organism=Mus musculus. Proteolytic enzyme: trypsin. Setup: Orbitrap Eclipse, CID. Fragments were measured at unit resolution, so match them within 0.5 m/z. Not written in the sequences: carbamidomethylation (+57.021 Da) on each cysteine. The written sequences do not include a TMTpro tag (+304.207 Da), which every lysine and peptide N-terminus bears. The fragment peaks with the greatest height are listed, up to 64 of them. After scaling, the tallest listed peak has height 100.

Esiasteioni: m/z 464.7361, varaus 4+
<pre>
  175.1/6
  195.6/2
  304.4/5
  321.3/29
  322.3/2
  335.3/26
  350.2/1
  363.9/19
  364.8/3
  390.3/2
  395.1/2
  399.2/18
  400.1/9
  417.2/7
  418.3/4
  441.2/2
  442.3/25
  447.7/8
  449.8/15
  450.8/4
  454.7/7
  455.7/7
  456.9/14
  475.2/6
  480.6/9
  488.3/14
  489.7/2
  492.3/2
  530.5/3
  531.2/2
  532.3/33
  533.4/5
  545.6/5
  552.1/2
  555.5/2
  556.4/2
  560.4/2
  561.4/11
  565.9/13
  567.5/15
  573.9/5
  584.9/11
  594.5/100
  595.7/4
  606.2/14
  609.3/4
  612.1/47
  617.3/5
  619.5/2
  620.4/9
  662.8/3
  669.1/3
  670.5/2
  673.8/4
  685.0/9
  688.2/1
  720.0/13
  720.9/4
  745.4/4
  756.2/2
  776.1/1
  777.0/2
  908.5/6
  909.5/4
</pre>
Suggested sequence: IGGHGAEYGAEALER plus a sodium ion in place of a proton (+21.982 Da), site not determined
Confidence: probable, 90%
Not ruled out: none
Measured neutral mass: 1854.915 Da
What each peak is: 175.1 (y1); 335.3 (b4++); 363.9 (b5++); 390.3 (a1); 399.2 (b6++ or y3-H2O); 417.2 (y3); 442.3 (y12+++); 454.7 (y8++); 475.2 (b2); 488.3 (y4); 530.5 (y9++); 532.3 (b3); 533.4 (b3 13C); 565.9 (y10++); 584.9 (b9++); 594.5 (y11++); 617.3 (y5); 620.4 (b10++); 662.8 (y12++); 685.0 (b11++); 720.0 (y14++); 745.4 (y7); 908.5 (y8); 909.5 (y8 13C)